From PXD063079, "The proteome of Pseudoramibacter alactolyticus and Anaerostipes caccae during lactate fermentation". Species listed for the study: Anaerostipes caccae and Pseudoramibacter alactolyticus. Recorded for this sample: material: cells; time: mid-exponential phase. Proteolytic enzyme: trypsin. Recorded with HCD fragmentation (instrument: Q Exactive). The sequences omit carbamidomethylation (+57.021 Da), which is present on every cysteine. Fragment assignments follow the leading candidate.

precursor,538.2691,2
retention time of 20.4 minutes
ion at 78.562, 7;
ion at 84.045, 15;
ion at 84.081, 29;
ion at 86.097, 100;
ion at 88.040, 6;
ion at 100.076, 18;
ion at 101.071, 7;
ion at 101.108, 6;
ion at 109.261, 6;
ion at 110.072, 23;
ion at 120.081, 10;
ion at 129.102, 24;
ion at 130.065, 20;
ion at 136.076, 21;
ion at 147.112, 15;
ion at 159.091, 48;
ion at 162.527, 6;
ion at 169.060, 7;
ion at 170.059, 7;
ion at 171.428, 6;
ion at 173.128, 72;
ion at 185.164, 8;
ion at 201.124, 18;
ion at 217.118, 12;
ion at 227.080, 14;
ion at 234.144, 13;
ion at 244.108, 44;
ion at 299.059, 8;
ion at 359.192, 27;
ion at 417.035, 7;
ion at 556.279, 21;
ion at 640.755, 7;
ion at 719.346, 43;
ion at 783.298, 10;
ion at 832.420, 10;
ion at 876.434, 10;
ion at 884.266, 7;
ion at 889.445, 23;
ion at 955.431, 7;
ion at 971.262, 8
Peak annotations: 86.10 (imm(L/I)), 159.09 (imm(W)), 244.11 (b2), 719.35 (y7), 84.08 (imm(K-NH3)), 129.10 (y1-H2O), 889.45 (y9), 110.07 (imm(H)), 556.28 (y6), 136.08 (imm(Y)), 147.11 (y1), 234.14 (y2), 217.12 (y2-NH3), 832.42 (y8), 101.11 (imm(K))
Proposed sequence: WGIYGAGHSK
Match confidence: near certain, 99%
Modified residues: none
Theoretical neutral mass: 1074.5247 Da
Matched intensity: 58%
Bond coverage: 6 of 9
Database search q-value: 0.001
Taxon: Pseudoramibacter alactolyticus
Residues the ladder does not order: G5-H8